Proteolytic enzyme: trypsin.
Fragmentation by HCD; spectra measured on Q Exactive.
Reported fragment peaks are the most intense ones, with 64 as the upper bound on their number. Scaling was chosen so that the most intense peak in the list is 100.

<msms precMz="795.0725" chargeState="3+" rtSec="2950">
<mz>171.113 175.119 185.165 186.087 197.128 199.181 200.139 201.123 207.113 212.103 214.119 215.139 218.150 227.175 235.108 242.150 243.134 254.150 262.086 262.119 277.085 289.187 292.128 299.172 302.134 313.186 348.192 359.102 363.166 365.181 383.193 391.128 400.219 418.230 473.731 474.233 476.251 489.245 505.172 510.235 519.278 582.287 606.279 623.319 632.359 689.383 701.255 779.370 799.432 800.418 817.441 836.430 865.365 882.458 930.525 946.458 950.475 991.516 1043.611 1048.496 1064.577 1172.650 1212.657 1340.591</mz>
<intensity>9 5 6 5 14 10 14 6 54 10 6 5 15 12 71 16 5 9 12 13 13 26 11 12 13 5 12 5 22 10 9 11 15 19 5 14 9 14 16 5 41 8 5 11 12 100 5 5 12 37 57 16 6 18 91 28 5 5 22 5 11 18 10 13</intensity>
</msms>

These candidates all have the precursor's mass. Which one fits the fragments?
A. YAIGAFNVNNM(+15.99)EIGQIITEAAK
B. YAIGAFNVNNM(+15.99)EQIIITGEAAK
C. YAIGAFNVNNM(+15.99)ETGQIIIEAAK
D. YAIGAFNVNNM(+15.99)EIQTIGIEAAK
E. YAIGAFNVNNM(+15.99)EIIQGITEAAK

E, YAIGAFNVNNM(+15.99)EIIQGITEAAK.

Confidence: 99%
Assignments: 689.383 is y(7) | 930.525 is y(9) | 235.108 is b(2) | 817.441 is y(8) | 207.113 is a(2) | 519.278 is y(5) | 800.418 is y(8)-NH3 | 289.187 is y(3) | 1043.611 is y(10) | 418.230 is y(4) | 1172.650 is y(11) | 242.150 is internal IQ | 836.430 is b(8) | 505.172 is internal NNM(+15.99)E | 218.150 is y(2) | 400.219 is y(4)-H2O | 200.139 is y(2)-H2O | 197.128 is internal IT-H2O | 1340.591 is b(12) | 302.134 is internal TEA | 277.085 is internal M(+15.99)E | 262.119 is internal FN | 799.432 is y(8)-H2O | 299.172 is internal IQG | 262.086 is internal NM(+15.99) | 348.192 is b(3) | 227.175 is internal II | 632.359 is y(6) | 623.319 is b(6) | 391.128 is internal NM(+15.99)E | 199.181 is internal II-CO | 171.113 is internal IG | 476.251 is b(5) | 214.119 is internal NV | 201.123 is y(2)-NH3 | 215.139 is internal IT | 186.087 is internal QG | 313.186 is internal AIGA | 243.134 is internal EI | 950.475 is b(9)